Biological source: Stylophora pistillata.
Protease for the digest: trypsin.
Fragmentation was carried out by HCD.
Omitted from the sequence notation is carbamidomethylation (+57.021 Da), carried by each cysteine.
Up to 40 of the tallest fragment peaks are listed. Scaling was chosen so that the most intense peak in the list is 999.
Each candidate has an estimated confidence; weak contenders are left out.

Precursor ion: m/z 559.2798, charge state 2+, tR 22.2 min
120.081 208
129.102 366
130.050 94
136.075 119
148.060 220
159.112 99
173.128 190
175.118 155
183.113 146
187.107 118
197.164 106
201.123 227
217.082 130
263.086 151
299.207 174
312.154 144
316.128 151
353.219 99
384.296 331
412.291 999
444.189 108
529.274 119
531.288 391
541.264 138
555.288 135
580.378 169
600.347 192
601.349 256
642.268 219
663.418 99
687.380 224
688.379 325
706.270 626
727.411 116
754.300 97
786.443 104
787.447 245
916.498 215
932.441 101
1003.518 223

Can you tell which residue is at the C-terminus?
It is glutamate (E).

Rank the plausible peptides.
KGLIPAM(ox)QDE 99%

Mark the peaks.
148.060 y1+; 263.086 y2+; 706.270 y6+; 932.441 y8+; 299.207 b3+; 412.291 b4+; 580.378 b6+; 727.411 b7+; 130.050 y1-H2O+; 642.268 y6-CH4SO+; 663.418 b7-CH4SO+; 384.296 a4+; 444.189 internal-PAM(ox)Q

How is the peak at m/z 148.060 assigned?
m/z: 148.060 | Ion: y1+ | Description: the last residue (E), charge 1+

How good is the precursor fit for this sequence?
-3.1 ppm, based on a calculated m/z of 559.2815.

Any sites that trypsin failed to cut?
1 found, after K1.

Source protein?
EF-hand domain-containing protein (AWC38_SpisGene4014, A0A2B4SRV3), residues 551 to 560 (other genes whose proteins hold it: 1).